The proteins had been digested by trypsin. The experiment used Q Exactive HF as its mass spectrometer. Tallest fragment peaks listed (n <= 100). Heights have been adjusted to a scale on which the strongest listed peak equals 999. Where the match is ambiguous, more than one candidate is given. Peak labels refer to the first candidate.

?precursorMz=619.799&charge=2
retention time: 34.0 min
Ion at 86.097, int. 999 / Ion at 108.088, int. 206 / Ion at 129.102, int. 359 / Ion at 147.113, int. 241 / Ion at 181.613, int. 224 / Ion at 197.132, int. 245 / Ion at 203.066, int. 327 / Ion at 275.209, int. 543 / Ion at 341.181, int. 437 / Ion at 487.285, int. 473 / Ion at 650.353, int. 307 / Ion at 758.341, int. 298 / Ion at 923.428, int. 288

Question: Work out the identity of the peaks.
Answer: 147.11: y1 | 275.21: y2 | 487.29: y4 | 650.35: y5 | 203.07: b2 | 129.10: y1-H2O | 341.18: int(PDK) | 86.10: imm. L/I

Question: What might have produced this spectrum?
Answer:
- DSLSADYPDKK, probability 0.99

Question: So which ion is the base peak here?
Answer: Assignment for m/z 86.097: imm. L/I, i.e. the immonium ion of leucine or isoleucine.

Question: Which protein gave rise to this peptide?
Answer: Zinc-binding lipoprotein AdcA (adcA, O05703), residues 157 to 167.